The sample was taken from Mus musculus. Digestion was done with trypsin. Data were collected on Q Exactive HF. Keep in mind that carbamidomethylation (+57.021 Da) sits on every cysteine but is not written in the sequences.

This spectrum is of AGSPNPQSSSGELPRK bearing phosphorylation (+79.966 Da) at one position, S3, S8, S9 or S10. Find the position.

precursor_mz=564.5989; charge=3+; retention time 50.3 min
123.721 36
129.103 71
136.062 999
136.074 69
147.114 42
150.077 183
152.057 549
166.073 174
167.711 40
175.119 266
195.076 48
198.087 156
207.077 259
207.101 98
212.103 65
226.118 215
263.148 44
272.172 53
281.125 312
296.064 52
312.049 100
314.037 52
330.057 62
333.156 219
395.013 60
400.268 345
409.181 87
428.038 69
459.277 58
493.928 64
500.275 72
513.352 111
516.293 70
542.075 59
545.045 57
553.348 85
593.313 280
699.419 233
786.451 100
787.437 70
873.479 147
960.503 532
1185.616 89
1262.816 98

So it is S3: AGS[Phospho]PNPQSSSGELPRK. ion(s): y11²⁺ at 593.313, y9 at 960.503 and y11 at 1185.616 | fits: S3 | does not fit: S8. The fragment evidence, y11²⁺ at 593.313, y8 at 873.479 and y9 at 960.503, agrees with S3 but not with S9. y11²⁺ at 593.313, y8 at 873.479 and y9 at 960.503 will fit S3 but will not fit S10.

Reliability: near certain, 99%
Annotation: y1 = 147.114 | y3 = 400.268 | y4 = 513.352 | y6 = 699.419 | y7 = 786.451 | y8 = 873.479 | y9 = 960.503 | y11 = 1185.616 | y11²⁺ = 593.313 | b3 = 296.064 | y1-H2O = 129.103 | b3-H3PO4 = 198.087 | b5-H3PO4 = 409.181